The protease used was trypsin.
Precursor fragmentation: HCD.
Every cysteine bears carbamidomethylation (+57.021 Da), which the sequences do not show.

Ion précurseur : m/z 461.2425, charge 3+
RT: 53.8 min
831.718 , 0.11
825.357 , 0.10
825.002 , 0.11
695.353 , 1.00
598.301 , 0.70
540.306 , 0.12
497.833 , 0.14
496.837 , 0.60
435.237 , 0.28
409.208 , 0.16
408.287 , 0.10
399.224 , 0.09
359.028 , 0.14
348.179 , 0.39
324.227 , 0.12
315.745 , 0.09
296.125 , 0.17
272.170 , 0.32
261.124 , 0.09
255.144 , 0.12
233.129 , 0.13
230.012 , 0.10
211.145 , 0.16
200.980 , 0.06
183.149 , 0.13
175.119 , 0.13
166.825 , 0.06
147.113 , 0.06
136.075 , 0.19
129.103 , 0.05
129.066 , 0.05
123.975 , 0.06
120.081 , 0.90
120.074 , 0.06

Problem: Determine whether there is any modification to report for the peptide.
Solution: No, there is none to report.

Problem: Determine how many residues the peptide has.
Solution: Residue count: 11.

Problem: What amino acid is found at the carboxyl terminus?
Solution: Residue: arginine (R).

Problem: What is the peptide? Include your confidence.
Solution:
- ESPLLFPYYPR: confident

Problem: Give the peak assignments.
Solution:
695.35 y5
120.08 Imm-F
598.30 y4
348.18 y5(2+)
272.17 y2
435.24 y3
136.08 Imm-Y
296.13 b3-H2O
409.21 b4-H2O
211.15 internal PL
233.13 internal PY-CO
183.15 internal PL-CO
175.12 y1
324.23 internal PLL
255.14 y2-NH3
540.31 b5
261.12 internal PY

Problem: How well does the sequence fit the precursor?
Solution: The calculated m/z equals 461.2432; accordingly, the error equals -1.5 ppm.

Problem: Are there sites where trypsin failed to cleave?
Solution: No missed sites.